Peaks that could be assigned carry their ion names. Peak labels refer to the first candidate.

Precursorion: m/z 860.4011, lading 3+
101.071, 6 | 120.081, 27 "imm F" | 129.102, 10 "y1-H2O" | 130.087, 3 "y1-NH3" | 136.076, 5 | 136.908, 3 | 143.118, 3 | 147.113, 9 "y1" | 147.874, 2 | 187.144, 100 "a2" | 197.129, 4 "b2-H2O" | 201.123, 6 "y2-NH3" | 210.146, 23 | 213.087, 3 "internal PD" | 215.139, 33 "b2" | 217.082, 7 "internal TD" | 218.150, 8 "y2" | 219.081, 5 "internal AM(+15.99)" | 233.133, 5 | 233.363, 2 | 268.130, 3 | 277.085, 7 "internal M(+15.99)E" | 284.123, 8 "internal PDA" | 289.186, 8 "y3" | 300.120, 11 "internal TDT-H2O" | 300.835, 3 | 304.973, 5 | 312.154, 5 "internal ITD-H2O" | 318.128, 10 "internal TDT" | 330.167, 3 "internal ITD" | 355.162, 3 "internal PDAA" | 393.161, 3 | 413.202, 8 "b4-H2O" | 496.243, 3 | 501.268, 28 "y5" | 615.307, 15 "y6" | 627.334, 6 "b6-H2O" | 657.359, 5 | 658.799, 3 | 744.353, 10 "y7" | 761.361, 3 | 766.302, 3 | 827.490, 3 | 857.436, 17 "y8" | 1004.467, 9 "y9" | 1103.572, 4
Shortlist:
  TITDTLFSTAM(+15.99)ETFM(+15.99)LENPDAAK - 0.90
Modified residues: oxidation on M11 and oxidation on M15
Elemental formula: C111H175N25O41S2
Monoisotopic mass: 2578.1819 Da
Precursor error: -0.2 ppm
Explained intensity: 80%
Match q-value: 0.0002
From protein: DNA gyrase subunit B (gyrB, P05652)
Neutral mass: 2578.181 Da
Order not shown by the fragments: T1-I2, T3-F14, P19-D20

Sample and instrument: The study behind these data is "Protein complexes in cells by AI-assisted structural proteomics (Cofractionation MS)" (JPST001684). The material is from Bacillus subtilis subsp. subtilis str. 168. Conditions of this sample: strain: 168. Protein cleavage by trypsin. Acquisition instrument: Q Exactive.